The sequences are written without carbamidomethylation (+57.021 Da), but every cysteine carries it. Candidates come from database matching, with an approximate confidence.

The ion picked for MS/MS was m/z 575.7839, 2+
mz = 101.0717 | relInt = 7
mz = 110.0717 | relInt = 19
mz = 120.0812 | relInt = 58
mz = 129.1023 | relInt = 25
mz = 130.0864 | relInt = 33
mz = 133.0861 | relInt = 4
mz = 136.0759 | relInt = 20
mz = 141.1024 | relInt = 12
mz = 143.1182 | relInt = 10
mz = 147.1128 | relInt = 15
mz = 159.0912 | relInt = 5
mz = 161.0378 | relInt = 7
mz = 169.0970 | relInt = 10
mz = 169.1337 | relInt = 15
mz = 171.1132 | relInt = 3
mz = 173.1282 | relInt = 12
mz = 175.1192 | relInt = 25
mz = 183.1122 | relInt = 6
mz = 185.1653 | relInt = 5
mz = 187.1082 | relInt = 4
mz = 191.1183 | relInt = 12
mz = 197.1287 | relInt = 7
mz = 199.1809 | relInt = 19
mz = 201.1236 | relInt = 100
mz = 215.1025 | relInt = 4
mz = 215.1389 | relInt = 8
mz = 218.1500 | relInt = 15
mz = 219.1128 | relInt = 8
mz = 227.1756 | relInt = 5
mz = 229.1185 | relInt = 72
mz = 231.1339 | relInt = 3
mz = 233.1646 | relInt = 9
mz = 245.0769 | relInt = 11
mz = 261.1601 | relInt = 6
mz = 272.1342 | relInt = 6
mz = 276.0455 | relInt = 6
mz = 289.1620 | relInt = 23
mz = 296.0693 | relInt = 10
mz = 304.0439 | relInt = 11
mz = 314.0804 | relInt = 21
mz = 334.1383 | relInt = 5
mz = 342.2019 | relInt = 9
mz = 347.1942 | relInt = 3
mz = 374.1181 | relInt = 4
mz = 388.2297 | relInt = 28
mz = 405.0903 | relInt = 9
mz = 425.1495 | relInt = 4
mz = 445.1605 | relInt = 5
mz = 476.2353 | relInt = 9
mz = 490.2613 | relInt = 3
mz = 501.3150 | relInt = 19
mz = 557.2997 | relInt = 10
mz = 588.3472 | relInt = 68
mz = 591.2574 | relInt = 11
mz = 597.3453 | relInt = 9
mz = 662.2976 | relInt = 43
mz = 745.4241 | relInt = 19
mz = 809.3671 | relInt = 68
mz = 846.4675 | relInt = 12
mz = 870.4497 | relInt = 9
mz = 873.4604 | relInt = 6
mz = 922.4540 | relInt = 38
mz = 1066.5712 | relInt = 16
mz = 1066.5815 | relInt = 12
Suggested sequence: DLLFADEEAK
Match confidence: very strong
PTMs: none
Precursor error: -1.8 ppm
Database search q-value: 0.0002
Neutral mass: 1149.553 Da
Order not fixed by the main ion series: D1-L2
Explained peaks:
mz = 101.0717 | relInt = 7 | id = unknown
mz = 110.0717 | relInt = 19 | id = unknown
mz = 120.0812 | relInt = 58 | id = imm F
mz = 129.1023 | relInt = 25 | id = y1-H2O
mz = 130.0864 | relInt = 33 | id = y1-NH3
mz = 133.0861 | relInt = 4 | id = unknown
mz = 136.0759 | relInt = 20 | id = unknown
mz = 141.1024 | relInt = 12 | id = unknown
mz = 143.1182 | relInt = 10 | id = unknown
mz = 147.1128 | relInt = 15 | id = y1
mz = 159.0912 | relInt = 5 | id = unknown
mz = 161.0378 | relInt = 7 | id = unknown
mz = 169.0970 | relInt = 10 | id = unknown
mz = 169.1337 | relInt = 15 | id = unknown
mz = 171.1132 | relInt = 3 | id = unknown
mz = 173.1282 | relInt = 12 | id = unknown
mz = 175.1192 | relInt = 25 | id = unknown
mz = 183.1122 | relInt = 6 | id = unknown
mz = 185.1653 | relInt = 5 | id = unknown
mz = 187.1082 | relInt = 4 | id = unknown
mz = 191.1183 | relInt = 12 | id = int FA-CO
mz = 197.1287 | relInt = 7 | id = unknown
mz = 199.1809 | relInt = 19 | id = int LL-CO
mz = 201.1236 | relInt = 100 | id = a2
mz = 215.1025 | relInt = 4 | id = unknown
mz = 215.1389 | relInt = 8 | id = unknown
mz = 218.1500 | relInt = 15 | id = y2
mz = 219.1128 | relInt = 8 | id = int FA
mz = 227.1756 | relInt = 5 | id = int LL
mz = 229.1185 | relInt = 72 | id = b2
mz = 231.1339 | relInt = 3 | id = unknown
mz = 233.1646 | relInt = 9 | id = int LF-CO
mz = 245.0769 | relInt = 11 | id = int DE
mz = 261.1601 | relInt = 6 | id = int LF
mz = 272.1342 | relInt = 6 | id = unknown
mz = 276.0455 | relInt = 6 | id = unknown
mz = 289.1620 | relInt = 23 | id = unknown
mz = 296.0693 | relInt = 10 | id = unknown
mz = 304.0439 | relInt = 11 | id = unknown
mz = 314.0804 | relInt = 21 | id = unknown
mz = 334.1383 | relInt = 5 | id = int FAD
mz = 342.2019 | relInt = 9 | id = b3
mz = 347.1942 | relInt = 3 | id = y3
mz = 374.1181 | relInt = 4 | id = int DEE
mz = 388.2297 | relInt = 28 | id = unknown
mz = 405.0903 | relInt = 9 | id = unknown
mz = 425.1495 | relInt = 4 | id = unknown
mz = 445.1605 | relInt = 5 | id = unknown
mz = 476.2353 | relInt = 9 | id = y4
mz = 490.2613 | relInt = 3 | id = unknown
mz = 501.3150 | relInt = 19 | id = unknown
mz = 557.2997 | relInt = 10 | id = unknown
mz = 588.3472 | relInt = 68 | id = unknown
mz = 591.2574 | relInt = 11 | id = y5
mz = 597.3453 | relInt = 9 | id = unknown
mz = 662.2976 | relInt = 43 | id = y6
mz = 745.4241 | relInt = 19 | id = unknown
mz = 809.3671 | relInt = 68 | id = y7
mz = 846.4675 | relInt = 12 | id = unknown
mz = 870.4497 | relInt = 9 | id = unknown
mz = 873.4604 | relInt = 6 | id = unknown
mz = 922.4540 | relInt = 38 | id = y8
mz = 1066.5712 | relInt = 16 | id = unknown
mz = 1066.5815 | relInt = 12 | id = unknown

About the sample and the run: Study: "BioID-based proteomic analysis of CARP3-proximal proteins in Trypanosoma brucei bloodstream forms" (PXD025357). The sample was taken from Trypanosoma brucei. The study asks which proteins lie close to the flagellar tip protein CARP3, which is needed for social motility and tsetse fly salivary gland colonization in Trypanosoma brucei. Conditions of this sample: material: cells; time: bloodstream form. The proteins had been digested by trypsin. Tandem mass spectra were obtained on Q Exactive. Charge deconvolution was applied to those fragments whose charge was readable.